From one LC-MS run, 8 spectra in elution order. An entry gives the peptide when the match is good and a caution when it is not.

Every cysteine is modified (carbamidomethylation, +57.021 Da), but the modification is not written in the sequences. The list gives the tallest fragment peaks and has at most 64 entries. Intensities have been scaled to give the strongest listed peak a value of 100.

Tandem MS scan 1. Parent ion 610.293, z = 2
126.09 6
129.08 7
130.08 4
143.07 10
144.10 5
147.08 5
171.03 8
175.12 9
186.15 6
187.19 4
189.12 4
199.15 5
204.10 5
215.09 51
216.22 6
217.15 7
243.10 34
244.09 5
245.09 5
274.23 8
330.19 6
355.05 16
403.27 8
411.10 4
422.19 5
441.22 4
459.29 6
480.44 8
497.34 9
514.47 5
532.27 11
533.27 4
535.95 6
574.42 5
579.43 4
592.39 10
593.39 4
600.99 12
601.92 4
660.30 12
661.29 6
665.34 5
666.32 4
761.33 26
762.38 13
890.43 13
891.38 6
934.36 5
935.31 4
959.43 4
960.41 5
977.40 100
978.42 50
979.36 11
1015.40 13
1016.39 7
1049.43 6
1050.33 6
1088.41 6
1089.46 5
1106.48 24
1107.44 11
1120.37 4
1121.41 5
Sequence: IESQ[+0.9840]TQEEVR 85%; IESQTQ[+0.9840]EEVR 5%
Too few site-determining ions to place the modification firmly.
Formula: C49H82N14O22 | Neutral mass: 1218.571 Da
Fragment matches (best match):
- 175.12: y1
- 274.23: y2
- 403.27: y3
- 532.27: y4
- 660.30: y5
- 761.33: y6
- 890.43: y7
- 977.40: y8
- 1106.48: y9
- 243.10: b2
- 330.19: b3
- 459.29: b4
- 959.43: y8-H2O
- 960.41: y8-NH3
- 480.44: y8-H2O^2+
- 1088.41: y9-H2O
- 441.22: b4-H2O
- 215.09: a2
- 533.27: y4 13C
- 661.29: y5 13C
- 762.38: y6 13C
- 891.38: y7 13C
- 978.42: y8 13C
- 1107.44: y9 13C

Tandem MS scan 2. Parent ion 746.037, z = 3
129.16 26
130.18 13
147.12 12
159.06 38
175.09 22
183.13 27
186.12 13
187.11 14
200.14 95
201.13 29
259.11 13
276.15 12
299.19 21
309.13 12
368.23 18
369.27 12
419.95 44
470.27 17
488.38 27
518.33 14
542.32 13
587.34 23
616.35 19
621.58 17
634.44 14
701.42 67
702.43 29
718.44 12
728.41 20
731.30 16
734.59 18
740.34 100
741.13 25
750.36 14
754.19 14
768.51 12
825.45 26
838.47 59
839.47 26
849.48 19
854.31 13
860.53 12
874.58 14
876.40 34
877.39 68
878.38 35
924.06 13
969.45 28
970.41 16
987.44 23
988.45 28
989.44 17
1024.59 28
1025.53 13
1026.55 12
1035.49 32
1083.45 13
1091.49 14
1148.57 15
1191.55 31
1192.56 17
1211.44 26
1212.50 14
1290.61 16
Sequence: GNSDRPLNDNQ[+0.9840]WHNVVITR 55%; GNSDRPLNDNQWHNVVITR at M+1 30%
A deamidated peptide is hard to tell from a heavier isotope of the unmodified one.
Neutral mass: 2235.089 Da
Fragment matches (best match):
- 175.09: y1
- 276.15: y2
- 488.38: y4
- 587.34: y5
- 701.42: y6
- 838.47: y7
- 419.95: y7^2+
- 1024.59: y8
- 634.44: y10^2+
- 259.11: b3
- 969.45: b9
- 1083.45: b10
- 542.32: b10^2+
- 768.51: b13^2+
- 825.45: b14^2+
- 470.27: y4-H2O
- 854.31: b8 or y14^2+
- 159.06: imm. W
- 702.43: y6 13C
- 839.47: y7 13C
- 970.41: b9 13C
- 1025.53: y8 13C

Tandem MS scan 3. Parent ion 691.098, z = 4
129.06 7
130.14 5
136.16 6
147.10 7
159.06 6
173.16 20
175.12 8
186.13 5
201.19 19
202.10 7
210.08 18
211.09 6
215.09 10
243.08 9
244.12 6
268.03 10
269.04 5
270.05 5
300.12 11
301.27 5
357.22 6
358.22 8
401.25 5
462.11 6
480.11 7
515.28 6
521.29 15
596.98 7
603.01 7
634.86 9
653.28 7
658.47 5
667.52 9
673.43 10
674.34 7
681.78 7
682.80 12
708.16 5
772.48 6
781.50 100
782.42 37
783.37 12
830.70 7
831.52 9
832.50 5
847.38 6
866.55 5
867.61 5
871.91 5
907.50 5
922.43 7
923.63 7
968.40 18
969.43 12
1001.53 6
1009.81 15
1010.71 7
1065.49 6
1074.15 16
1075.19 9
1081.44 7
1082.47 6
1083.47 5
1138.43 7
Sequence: SLLSNVEGDNAVPMQHNNRPTQ[+0.9840]PLK at M+1 65%
Neutral mass: 2760.363 Da (M+1 peak)
Fragment matches:
- 147.10: y1
- 357.22: y3
- 781.50: y13^2+
- 521.29: y13^3+
- 866.55: y15^2+
- 923.63: y16^2+
- 1009.81: y18^2+
- 673.43: y18^3+
- 1074.15: y19^2+
- 201.19: b2
- 401.25: b4
- 515.28: b5
- 129.06: y1-H2O
- 243.08: y2-NH3
- 173.16: a2

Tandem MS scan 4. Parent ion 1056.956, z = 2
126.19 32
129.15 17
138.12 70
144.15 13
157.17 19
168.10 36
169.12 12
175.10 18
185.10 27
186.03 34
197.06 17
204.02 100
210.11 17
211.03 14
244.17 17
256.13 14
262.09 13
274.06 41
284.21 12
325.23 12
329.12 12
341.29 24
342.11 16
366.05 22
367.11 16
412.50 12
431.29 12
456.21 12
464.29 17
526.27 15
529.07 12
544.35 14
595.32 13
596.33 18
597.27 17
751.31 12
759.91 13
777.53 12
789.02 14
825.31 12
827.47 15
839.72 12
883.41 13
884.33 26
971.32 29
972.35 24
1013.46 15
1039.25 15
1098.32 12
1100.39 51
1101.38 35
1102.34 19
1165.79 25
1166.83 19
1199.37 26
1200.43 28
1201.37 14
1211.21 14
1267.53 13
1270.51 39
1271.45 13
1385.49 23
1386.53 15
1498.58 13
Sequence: no reliable match
Neutral mass: 2111.897 Da

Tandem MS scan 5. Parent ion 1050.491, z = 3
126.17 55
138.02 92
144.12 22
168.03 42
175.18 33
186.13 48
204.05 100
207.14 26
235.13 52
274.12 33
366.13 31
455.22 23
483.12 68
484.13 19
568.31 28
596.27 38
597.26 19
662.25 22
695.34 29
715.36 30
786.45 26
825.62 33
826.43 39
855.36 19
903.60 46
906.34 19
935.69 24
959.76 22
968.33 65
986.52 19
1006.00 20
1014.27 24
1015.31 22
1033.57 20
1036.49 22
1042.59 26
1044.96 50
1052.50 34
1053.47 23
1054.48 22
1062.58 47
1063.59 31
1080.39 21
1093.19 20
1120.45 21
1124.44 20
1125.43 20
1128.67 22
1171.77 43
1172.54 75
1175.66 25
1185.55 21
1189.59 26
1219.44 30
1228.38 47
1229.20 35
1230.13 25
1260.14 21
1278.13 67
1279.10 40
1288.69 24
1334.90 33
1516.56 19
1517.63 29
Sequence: CSPHLVLSALTSDN[+0.9840]HGATYAFSGTHYWR 25%
Neutral mass: 3148.451 Da
Fragment matches:
- 175.18: y1
- 906.34: y7
- 1124.44: y9
- 1516.56: y13
- 1093.19: y19^2+
- 1128.67: y20^2+
- 1171.77: y21^2+
- 1228.38: y22^2+
- 1278.13: y23^2+
- 1334.90: y24^2+
- 968.33: y26^3+
- 483.12: b9^2+
- 1185.55: b23-H2O^2+
- 1036.49: y18^2+ or y8-NH3

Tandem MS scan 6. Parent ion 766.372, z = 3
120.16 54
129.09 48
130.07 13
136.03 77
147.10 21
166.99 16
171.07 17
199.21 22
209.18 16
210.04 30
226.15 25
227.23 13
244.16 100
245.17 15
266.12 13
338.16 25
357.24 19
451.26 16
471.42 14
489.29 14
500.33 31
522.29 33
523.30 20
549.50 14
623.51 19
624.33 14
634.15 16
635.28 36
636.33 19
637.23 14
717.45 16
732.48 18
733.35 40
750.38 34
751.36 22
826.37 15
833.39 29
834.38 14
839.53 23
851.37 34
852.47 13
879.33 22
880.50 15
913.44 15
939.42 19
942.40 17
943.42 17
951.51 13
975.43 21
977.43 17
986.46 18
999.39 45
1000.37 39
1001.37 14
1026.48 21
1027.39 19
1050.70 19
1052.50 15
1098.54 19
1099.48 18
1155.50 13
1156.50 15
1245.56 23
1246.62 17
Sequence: AHQ[+0.9840]LAIDTYQEFEETYIPK 95%
Formula: C105H153N23O35 | Neutral mass: 2296.094 Da
Fragment matches:
- 147.10: y1
- 244.16: y2
- 357.24: y3
- 1026.48: y8
- 1155.50: y9
- 209.18: b2
- 338.16: b3
- 451.26: b4
- 522.29: b5
- 635.28: b6
- 851.37: b8
- 129.09: y1-H2O
- 833.39: b8-H2O
- 226.15: y2-H2O or b4^2+
- 733.35: b7-NH3 or y6-NH3
- 750.38: y6 or b7
- 879.33: y7 or y14-H2O^2+
- 120.16: imm. F
- 136.03: imm. Y
- 852.47: b8 13C

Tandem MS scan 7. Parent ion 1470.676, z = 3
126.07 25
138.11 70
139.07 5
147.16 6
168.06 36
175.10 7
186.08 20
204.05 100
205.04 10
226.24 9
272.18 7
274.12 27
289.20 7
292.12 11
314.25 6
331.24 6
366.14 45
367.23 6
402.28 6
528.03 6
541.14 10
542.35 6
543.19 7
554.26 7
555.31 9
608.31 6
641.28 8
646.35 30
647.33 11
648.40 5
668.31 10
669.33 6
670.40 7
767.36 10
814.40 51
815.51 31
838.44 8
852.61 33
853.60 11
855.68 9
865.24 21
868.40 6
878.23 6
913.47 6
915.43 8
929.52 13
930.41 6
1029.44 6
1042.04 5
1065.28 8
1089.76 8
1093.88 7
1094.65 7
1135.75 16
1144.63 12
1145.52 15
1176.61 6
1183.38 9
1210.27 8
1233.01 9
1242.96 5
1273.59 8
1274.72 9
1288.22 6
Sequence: ASLSAQEPAQEELVAEEDQDPSELNPQTEESQ[+0.9840]DPAPFLNR 40%; ASLSAQEPAQEELVAEEDQDPSELN[+0.9840]PQTEESQDPAPFLNR 25%; ASLSAQEPAQEELVAEEDQDPSELNPQ[+0.9840]TEESQDPAPFLNR 10%; ASLSAQEPAQEELVAEEDQDPSELNPQTEESQDPAPFLNR at M+1 10%
A deamidated peptide is hard to tell from a heavier isotope of the unmodified one.
Neutral mass: 4409.006 Da
Fragment matches (best match):
- 175.10: y1
- 289.20: y2
- 402.28: y3
- 646.35: y5
- 814.40: y7
- 929.52: y8
- 1145.52: y10
- 1274.72: y11
- 1135.75: y20^2+
- 272.18: b3
- 767.36: b8-NH3
- 838.44: b9-NH3
- 331.24: a4
- 647.33: y5 13C
- 815.51: y7 13C
- 930.41: y8 13C

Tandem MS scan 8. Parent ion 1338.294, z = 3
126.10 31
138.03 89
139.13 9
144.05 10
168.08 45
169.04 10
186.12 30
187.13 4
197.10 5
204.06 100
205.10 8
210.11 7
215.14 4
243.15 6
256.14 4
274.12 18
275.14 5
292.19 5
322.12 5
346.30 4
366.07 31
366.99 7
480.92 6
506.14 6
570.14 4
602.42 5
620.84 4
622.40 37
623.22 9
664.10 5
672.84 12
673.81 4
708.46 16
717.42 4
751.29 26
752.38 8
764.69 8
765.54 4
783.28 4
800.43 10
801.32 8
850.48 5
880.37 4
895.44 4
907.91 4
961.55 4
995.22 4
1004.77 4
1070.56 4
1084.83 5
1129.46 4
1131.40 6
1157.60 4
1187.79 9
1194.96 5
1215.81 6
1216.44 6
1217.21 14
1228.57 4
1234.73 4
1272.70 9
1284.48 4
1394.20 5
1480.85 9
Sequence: LEEGTYSCLATNELGSAESSVDVALATPGEGGEDTLGRR at M+1 25%
Neutral mass: 4011.860 Da (M+1 peak)
Fragment matches:
- 602.42: y5
- 717.42: y6
- 480.92: y9^2+
- 622.40: y12^2+
- 672.84: y13^2+
- 708.46: y14^2+
- 800.43: y16^2+
- 1187.79: y24^2+
- 1216.44: y25^2+
- 1272.70: y26^2+
- 1394.20: y28^2+
- 243.15: b2
- 1157.60: b22^2+
- 1129.46: y11-NH3

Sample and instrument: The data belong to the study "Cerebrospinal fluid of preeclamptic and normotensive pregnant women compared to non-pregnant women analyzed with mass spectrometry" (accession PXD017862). The origin of the sample is Homo sapiens. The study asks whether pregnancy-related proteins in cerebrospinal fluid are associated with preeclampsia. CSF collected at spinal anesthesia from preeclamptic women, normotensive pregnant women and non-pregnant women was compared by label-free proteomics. CSF (1 mL) taken before anesthetic administration, centrifuged within one hour, stored at -80 °C; label-free LC-MS/MS on an Orbitrap Fusion Lumos. Sample details: material: cerebrospinal fluid. The sample was digested using trypsin. Measured on Orbitrap Fusion Lumos (HCD). Low-resolution MS/MS; allow 0.5 m/z on fragment masses.